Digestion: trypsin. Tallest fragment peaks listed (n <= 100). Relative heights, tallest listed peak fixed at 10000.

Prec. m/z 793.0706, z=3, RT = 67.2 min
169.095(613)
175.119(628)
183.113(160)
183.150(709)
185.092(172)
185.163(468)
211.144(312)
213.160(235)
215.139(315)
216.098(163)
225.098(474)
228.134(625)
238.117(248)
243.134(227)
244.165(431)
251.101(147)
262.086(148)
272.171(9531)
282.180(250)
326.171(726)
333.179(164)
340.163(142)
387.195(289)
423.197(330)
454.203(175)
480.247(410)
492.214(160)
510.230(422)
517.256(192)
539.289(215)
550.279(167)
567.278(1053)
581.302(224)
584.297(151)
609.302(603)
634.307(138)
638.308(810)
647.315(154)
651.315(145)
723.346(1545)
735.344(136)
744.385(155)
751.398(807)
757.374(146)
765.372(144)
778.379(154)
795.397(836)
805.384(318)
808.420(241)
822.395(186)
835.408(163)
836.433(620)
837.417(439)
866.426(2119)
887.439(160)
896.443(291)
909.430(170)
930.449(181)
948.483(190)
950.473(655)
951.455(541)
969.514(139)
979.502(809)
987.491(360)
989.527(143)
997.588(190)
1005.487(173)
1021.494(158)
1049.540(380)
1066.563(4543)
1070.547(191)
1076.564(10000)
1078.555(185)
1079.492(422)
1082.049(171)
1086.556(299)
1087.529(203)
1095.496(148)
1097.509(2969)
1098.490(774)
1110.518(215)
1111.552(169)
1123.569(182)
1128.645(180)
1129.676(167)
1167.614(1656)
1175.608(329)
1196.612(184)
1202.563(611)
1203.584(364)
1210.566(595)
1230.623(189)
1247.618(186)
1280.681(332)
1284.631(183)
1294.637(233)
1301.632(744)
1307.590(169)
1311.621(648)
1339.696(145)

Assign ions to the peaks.
175.119: y1+
215.139: internal IT
225.098: b2+
228.134: internal NL
262.086: internal NM(+15.99)
272.171: y2+
326.171: internal LDP
340.163: internal PNQ
387.195: y3+
454.203: internal PNQN
492.214: b5-H2O+
510.230: b5+
581.302: a6+
609.302: b6+
647.315: b12-H2O++
723.346: b7+
836.433: b8+
930.449: b17-H2O++
950.473: b9+
969.514: y8+
987.491: b18-NH3++
1049.540: y9-NH3+
1066.563: y9+
1079.492: b10-H2O+
1097.509: b10+
1111.552: y20-H2O++
1167.614: y10+
1210.566: b11+
1280.681: y11+
1311.621: b12+

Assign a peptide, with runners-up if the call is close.
  HSGLDVNLNM(+15.99)ITPNQNLLDPR (prob. 99%)

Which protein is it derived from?
Symplekin/Pta1 N-terminal domain-containing protein (SMACR_04624, A0A8S8ZZ07), residues 174 to 194.